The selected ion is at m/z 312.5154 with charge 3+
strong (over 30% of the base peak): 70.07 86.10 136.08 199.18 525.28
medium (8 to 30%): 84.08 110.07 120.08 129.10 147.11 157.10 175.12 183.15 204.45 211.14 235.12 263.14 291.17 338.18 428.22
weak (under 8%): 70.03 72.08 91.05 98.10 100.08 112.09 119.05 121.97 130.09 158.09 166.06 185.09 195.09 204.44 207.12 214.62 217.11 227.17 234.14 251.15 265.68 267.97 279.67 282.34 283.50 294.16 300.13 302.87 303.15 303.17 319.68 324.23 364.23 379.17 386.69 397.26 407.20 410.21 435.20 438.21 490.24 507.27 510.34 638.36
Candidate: SPLIPHGSK
Conf.: near certain
Modifications: none
Calculated mass: 934.5236 Da
Explained intensity: 72%
Cleavages seen: 8 of 8
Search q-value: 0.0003
Assignments:
70.07: immonium P
84.08: immonium K-NH3
86.10: immonium L/I
110.07: immonium H
129.10: y1-H2O+
130.09: y1-NH3+
147.11: y1+
157.10: a2+
183.15: int(PL-CO)
185.09: b2+
195.09: int(HG)
199.18: int(LI-CO)
207.12: int(PH-CO)
211.14: int(PL)
214.62: y4++
227.17: int(LI)
234.14: y2+
235.12: int(PH)
263.14: y5++
283.50: y8+++
291.17: y3+
319.68: y6++
324.23: int(PLI)
379.17: int(PHGS)
410.21: y4-H2O+
428.22: y4+
507.27: y5-H2O+
525.28: y5+
638.36: y6+

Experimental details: Origin (species): Mus musculus. Sample details: genotype: wild type; treatment: IgG control pull-down. Cleaved with trypsin. Instrument used: Q Exactive. Fragmentation used: HCD.